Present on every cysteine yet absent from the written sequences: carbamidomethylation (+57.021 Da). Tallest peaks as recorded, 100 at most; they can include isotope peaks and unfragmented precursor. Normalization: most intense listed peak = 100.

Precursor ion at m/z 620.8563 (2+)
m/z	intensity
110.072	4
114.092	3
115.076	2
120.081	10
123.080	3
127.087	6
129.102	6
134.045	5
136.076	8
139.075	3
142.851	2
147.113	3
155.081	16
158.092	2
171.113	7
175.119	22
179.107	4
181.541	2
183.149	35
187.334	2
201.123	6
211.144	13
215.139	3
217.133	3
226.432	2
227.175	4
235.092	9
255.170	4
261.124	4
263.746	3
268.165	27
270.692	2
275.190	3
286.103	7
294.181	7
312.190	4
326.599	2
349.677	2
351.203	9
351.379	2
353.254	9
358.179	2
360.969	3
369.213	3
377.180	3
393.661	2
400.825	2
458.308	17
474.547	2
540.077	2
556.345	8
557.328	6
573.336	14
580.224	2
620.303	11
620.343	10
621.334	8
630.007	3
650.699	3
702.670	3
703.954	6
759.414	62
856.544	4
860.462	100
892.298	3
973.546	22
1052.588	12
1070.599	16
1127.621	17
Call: IGPLTWDALVR
Confidence in the match: high
Could also be: nothing close
PTMs: none | Formula: C58H93N15O15 | Theoretical neutral mass: 1239.6976 Da | Precursor mass error: +0.4 ppm | Intensity explained: 66% | Backbone bonds with an ion: 8 of 10 | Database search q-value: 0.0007 | Neutral mass: 1239.698 Da | Order not fixed by the main ion series: A8-V10
Matched peaks: y1 (175.119), y4 (458.308), y5 (573.336), y6 (759.414), y7 (860.462), y8 (973.546), y9 (1070.599), y10 (1127.621), b2 (171.113), b3 (268.165), y1-NH3 (158.092), y9-H2O (1052.588), GP-CO internal (127.087), GP internal (155.081), PL-CO internal (183.149), PL internal (211.144), LT internal (215.139), PLT-H2O internal (294.181), PLT internal (312.190), GPLT internal (369.213)

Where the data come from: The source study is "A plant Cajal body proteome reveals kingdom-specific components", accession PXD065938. The specimen is from Nicotiana benthamiana. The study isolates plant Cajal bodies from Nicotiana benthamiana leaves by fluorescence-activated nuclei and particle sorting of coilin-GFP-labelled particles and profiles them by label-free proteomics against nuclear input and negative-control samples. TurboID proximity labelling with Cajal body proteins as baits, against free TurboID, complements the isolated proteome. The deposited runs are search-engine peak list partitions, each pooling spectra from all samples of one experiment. Sample conditions: material: leaf; extract: streptavidin-enriched biotinylated proteins; treatment: biotin labelling; method: Q Exactive HF, top7; pooled peak list. Peptides were produced with trypsin as the protease. Processing: isotope clusters collapsed and converted to charge 1; other peaks left as measured.